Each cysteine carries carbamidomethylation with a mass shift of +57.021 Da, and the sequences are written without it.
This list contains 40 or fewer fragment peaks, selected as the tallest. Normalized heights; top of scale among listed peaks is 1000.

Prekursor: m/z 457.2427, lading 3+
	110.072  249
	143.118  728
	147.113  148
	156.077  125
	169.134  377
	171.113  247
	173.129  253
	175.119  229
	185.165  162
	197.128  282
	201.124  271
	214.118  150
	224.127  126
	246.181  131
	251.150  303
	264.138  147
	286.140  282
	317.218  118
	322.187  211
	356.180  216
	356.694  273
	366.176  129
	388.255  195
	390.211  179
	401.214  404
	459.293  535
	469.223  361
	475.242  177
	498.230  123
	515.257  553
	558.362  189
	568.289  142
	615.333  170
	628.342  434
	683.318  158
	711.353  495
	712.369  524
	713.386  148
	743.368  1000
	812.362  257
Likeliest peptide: LHAM[Oxidation]VDEVAAAVK
Confidence: secure, 99%
Other possibilities: none
Mods: oxidation on M4; Molecular formula: C59H100N16O19S; Monoisotopic mass: 1368.7071 Da; Error: -0.6 ppm; Observed mass: 1368.706 Da; Residues the ladder does not order: L1-H2
Fragment ions: y5 459.293, b4 469.223, b2 251.150, b7 812.362, immonium H 110.072, b3 322.187, y4 388.255, y6 558.362, b6 683.318, internal AAA 214.118, y1 147.113, b5 568.289, y2 246.181, y3 317.218

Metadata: The biological source of the sample is Moorella thermoacetica ATCC 39073. The sample: strain: ATCC 39073. The digesting enzyme was trypsin. The peptide ions were fragmented by HCD; the mass spectrometer was Orbitrap Fusion Lumos.